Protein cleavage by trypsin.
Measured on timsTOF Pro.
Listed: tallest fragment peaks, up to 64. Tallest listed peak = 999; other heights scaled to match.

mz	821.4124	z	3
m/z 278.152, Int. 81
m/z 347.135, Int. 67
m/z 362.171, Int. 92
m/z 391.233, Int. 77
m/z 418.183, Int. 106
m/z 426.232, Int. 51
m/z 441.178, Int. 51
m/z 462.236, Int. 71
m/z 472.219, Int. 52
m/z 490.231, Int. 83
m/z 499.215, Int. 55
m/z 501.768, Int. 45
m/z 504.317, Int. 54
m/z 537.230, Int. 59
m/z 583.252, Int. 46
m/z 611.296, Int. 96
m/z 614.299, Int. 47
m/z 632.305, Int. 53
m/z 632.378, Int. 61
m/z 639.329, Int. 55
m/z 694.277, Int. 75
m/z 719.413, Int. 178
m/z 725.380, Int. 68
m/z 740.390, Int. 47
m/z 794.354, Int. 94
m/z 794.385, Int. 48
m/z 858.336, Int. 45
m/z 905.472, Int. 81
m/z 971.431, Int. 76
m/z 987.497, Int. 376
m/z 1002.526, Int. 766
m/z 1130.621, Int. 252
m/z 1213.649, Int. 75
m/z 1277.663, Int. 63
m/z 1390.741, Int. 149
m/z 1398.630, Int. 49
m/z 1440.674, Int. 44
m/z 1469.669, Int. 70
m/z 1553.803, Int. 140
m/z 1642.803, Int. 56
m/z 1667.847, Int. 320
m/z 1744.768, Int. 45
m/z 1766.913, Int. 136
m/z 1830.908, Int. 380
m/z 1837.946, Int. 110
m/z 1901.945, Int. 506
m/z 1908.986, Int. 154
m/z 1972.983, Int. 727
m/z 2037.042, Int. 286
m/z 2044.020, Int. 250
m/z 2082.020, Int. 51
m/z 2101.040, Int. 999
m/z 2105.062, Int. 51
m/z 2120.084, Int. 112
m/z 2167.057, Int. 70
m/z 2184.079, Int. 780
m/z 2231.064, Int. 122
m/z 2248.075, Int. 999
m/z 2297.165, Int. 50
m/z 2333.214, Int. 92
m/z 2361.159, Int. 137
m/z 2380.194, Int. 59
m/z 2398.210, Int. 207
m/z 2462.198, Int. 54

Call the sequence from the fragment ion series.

Precursor neutral mass is 2461.215 Da (m/z 821.4124, charge state 3+).

y ladder, read from the C-terminal end, beginning with water plus a proton (19.018):
y2 278.152: +259.134 = a gap consistent with K + M
y3 391.233: +113.081 = L/I
y4 504.317: +113.084 = L/I
y ion 632.378: +128.061 = a gap consistent with Q, or A + G
y ion 719.413: +87.035 = S
y ion 905.472: +186.059 = a gap consistent with A + D, or E + G
y ion 1002.526: +97.054 = P
y ion 1130.621: +128.095 = K
y ion 1277.663: +147.042 = M(+15.99)
y ion 1390.741: +113.078 = L/I
y ion 1553.803: +163.062 = Y
y ion 1667.847: +114.044 = N
y ion 1830.908: +163.061 = Y
y ion 1901.945: +71.037 = A
y ion 1972.983: +71.038 = A
y ion 2044.020: +71.037 = A
y ion 2101.040: +57.020 = G
y ion 2248.075: +147.035 = M(+15.99)
y ion 2361.159: +113.084 = L/I
Gap between the last y ion and the whole peptide (MH+): 101.06 = T

Stepping through the b ions from the N-terminus, beginning from a proton (1.007):
b ion 362.171: +361.164 = a gap that this step does not resolve
b ion 490.231: +128.060 = a gap consistent with Q, or A + G
b ion 632.305: +142.074 = a mass that would fit A + A

From these steps alone: TLM(ox)GAAAYNYLM(ox)KP[186.059 Da]S[128.061 Da]LL[259.134 Da]. Leu and Ile weigh the same, so both are written L.

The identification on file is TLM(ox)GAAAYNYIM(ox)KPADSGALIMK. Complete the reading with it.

186.059 = AD (calculated 186.064)
128.061 = GA (calculated 128.059)
259.134 = MK (calculated 259.135)
The peptide's calculated mass is 2461.206 Da.

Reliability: 99%
Peak annotations:
278.152 → y2
347.135 → int(M(ox)GAA)
362.171 → b3
391.233 → y3
426.232 → b5-CH4SO
441.178 → int(YNY)
462.236 → a5
472.219 → b5-H2O
490.231 → b5
499.215 → int(PADSGA)
501.768 → y10(2+)
504.317 → y4
614.299 → b7-H2O
632.305 → b7
632.378 → y6
639.329 → y12(2+)
719.413 → y7
905.472 → y9
971.431 → b19-NH3(2+)
1002.526 → y10
1130.621 → y11
1277.663 → y12
1390.741 → y13
1553.803 → y14
1667.847 → y15
1766.913 → y16-CH4SO
1830.908 → y16
1837.946 → y17-CH4SO
1901.945 → y17
1908.986 → y18-CH4SO
1972.983 → y18
2037.042 → y20-CH4SO
2044.020 → y19
2101.040 → y20
2167.057 → b21-H2O
2184.079 → y21-CH4SO
2231.064 → y21-NH3
2248.075 → y21
2297.165 → y22-CH4SO
2361.159 → y22
2462.198 → precursor